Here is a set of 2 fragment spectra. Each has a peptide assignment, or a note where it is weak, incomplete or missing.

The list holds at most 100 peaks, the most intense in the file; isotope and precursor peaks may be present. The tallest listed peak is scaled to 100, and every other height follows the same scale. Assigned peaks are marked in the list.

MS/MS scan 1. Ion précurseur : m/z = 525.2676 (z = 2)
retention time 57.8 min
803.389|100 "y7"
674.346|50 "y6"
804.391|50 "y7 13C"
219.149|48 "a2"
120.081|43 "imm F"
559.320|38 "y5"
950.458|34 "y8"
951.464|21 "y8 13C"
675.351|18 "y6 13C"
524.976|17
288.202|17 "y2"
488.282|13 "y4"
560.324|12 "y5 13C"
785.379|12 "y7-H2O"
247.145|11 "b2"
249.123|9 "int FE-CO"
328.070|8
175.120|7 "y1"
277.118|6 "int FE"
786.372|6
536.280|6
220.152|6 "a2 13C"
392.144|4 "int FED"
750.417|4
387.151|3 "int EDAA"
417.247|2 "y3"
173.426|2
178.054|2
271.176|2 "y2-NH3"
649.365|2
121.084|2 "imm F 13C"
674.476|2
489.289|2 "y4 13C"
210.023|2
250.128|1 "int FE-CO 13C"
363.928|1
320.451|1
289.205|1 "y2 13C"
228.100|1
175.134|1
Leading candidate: VFEDAAEIR
Estimated probability: 0.99
Formula: C46H72N12O16
Backbone bonds with an ion: 8 of 8
Species: Homo sapiens
Observed mass: 1048.521 Da
Cleavage: one end was not made by the enzyme

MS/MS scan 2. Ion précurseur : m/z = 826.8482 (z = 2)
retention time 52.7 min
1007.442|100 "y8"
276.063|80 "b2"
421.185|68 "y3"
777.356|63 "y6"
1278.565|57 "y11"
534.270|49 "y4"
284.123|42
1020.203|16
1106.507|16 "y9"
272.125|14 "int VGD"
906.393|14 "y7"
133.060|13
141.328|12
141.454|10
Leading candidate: DC[+57.0215]VGDVTEN[+0.9840]QIC[+57.0215]NK
Estimated probability: 0.70
Other candidates: DC[+57.0215]VGDVTENQ[+0.9840]IC[+57.0215]NK, probability 0.25
Species: Homo sapiens
Observed mass: 1651.682 Da

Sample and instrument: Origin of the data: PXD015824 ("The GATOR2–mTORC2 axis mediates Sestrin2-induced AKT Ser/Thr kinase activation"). Sample source (organism): Homo sapiens. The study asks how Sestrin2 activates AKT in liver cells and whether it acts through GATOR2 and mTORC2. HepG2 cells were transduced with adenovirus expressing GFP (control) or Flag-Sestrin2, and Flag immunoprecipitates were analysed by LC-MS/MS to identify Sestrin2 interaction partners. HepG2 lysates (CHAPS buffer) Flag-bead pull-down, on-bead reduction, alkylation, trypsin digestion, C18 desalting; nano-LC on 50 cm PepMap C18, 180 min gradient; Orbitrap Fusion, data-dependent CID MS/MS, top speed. Sample details: strain: HepG2; material: cell lysate; extract: anti-Flag pull-down; time: 24 h after adenovirus. Digestion: trypsin. Acquisition details: instrument Orbitrap Fusion, fragmentation HCD.